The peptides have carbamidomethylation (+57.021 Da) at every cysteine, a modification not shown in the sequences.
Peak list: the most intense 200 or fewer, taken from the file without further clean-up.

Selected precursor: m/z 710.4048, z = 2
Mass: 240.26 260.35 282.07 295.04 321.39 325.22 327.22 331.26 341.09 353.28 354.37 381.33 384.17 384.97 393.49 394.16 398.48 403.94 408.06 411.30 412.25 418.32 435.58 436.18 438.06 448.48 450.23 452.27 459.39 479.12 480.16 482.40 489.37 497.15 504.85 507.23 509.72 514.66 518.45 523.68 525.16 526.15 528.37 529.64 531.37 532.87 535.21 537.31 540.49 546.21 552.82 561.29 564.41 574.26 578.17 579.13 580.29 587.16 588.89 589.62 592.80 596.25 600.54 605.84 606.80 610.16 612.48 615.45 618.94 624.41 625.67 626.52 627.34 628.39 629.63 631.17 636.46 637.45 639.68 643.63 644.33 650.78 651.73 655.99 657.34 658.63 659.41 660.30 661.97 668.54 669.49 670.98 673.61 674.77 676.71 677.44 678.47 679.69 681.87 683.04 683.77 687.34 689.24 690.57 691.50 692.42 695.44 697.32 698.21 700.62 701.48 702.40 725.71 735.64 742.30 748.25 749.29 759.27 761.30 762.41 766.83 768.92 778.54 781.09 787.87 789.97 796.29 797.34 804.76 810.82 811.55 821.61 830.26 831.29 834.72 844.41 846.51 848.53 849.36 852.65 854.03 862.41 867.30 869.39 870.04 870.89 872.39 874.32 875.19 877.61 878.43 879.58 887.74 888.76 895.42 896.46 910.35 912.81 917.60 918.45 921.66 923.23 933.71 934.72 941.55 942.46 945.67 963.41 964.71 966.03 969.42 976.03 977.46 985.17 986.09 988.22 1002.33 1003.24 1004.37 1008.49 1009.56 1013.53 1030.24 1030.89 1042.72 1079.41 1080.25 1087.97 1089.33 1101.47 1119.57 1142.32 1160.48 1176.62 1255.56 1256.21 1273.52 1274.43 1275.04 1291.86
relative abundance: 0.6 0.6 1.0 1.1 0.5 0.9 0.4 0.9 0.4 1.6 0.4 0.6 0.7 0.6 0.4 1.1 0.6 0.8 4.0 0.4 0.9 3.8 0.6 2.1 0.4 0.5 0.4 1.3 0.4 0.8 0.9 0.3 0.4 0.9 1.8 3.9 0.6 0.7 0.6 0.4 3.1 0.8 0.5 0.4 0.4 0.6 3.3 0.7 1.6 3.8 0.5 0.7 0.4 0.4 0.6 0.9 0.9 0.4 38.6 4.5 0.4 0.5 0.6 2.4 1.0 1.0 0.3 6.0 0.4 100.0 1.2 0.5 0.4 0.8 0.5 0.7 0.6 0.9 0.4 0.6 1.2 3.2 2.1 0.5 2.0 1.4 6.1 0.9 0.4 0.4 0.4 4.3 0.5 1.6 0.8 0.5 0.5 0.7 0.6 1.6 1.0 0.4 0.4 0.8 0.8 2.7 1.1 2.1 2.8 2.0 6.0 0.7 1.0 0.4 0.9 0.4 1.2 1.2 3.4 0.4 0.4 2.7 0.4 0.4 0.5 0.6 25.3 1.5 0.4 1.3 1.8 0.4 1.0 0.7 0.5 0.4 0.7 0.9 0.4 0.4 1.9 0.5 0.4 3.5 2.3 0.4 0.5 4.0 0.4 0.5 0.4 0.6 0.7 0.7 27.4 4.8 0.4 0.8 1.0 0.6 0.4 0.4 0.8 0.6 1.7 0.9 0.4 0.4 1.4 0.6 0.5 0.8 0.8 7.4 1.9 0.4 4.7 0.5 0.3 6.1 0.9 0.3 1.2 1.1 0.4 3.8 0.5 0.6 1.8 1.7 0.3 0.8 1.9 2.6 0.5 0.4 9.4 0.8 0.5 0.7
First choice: GDAPAIVHLQSAIK
Certainty: 0.99
Close rivals: none in contention
PTMs: none; Calculated monoisotopic mass: 1418.7882 Da; Matched intensity: 61%; Bonds covered: 9 of 13; Source protein: Superoxide dismutase [Mn], mitochondrial (SODA, Q43008)
Interpreted peaks: 418.32: y4, 507.23: b6-H2O, 525.16: b6, 526.15: b6 isotope, 546.21: y5, 588.89: y11^2+, 624.41: y12^2+ or b7, 659.41: y6, 660.30: y6 isotope, 701.48: p-H2O^2+, 761.30: b8, 762.41: b8 isotope, 796.29: y7, 797.34: y7 isotope, 874.32: b9, 875.19: b9 isotope, 895.42: y8, 896.46: y8 isotope, 1002.33: b10, 1003.24: b10 isotope, 1008.49: y9, 1009.56: y9 isotope, 1079.41: y10, 1080.25: y10 isotope, 1176.62: y11, 1273.52: b13, 1274.43: b13 isotope

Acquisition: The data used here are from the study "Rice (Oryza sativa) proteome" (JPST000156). The sample analysed here came from Oryza sativa. The sample: material: undifferentiated cultured cells; extract: tryptic digest; fraction: IEF fraction 4. enzyme=trypsin. Spectrometer: LTQ Orbitrap. Fragment masses are of low resolution, good to about 0.5 m/z.